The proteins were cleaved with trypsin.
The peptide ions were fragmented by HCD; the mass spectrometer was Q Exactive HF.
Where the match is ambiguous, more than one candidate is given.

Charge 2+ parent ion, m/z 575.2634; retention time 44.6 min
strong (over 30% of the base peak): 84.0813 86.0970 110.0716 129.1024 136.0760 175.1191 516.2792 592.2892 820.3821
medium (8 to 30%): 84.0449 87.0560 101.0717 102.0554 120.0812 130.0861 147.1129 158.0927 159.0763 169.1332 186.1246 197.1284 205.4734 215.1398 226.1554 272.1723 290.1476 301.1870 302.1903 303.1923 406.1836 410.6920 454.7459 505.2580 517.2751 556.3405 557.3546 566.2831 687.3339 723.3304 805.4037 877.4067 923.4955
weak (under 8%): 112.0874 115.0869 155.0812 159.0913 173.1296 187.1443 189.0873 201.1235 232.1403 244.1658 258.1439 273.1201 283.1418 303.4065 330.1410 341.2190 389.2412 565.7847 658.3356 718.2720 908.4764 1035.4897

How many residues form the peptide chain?
11 residues in total.

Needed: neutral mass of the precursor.
Computed: 1148.512 Da. Method: (m/z − 1.00728) × 2.

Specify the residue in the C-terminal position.
R = arginine.

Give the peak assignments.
[(175.1191, "y1+"), (592.2892, "y5+"), (820.3821, "y7+"), (87.0560, "imm N"), (877.4067, "y8+"), (406.1836, "y3+"), (410.6920, "y7++"), (159.0763, "b2+"), (505.2580, "y4+"), (723.3304, "y6+"), (158.0927, "y1-NH3+"), (232.1403, "y2+"), (330.1410, "b4+"), (273.1201, "b3+"), (112.0874, "imm R-NH3")]

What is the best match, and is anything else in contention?
TGNGPMSVC(+71.04)GR, fairly confident, 90%

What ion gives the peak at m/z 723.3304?
m/z 723.3304 is y6+: the last 6 residues (MSVCGR), charge 1+.

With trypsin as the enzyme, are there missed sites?
It has none.

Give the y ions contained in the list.
y1, y2, y3, y4, y5, y6, y7 and y8.